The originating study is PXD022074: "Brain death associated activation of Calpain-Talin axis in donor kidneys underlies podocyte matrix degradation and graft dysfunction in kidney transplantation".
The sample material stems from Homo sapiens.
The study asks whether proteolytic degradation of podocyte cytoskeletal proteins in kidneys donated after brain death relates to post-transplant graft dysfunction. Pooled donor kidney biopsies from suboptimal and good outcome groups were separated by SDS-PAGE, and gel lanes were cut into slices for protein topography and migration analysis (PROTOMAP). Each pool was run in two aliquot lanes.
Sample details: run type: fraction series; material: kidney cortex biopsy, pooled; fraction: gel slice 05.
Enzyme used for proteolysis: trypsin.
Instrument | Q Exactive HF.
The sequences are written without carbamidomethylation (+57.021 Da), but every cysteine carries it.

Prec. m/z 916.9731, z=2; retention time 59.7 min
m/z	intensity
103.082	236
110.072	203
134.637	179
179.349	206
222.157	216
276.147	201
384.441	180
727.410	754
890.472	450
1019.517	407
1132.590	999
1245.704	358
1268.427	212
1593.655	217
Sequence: LEDETILEYPIDVQR
Posterior probability: 90%
Modifications: none; Molecular formula: C81H129N19O29; Theoretical neutral mass: 1831.9204 Da; Precursor mass error: +6.2 ppm; Matched intensity: 54%; Cleavages seen: 4 of 14; Species: Homo sapiens; Neutral mass: 1831.932 Da
Assignments: 1132.590 [y9] | 727.410 [y6] | 890.472 [y7] | 1019.517 [y8]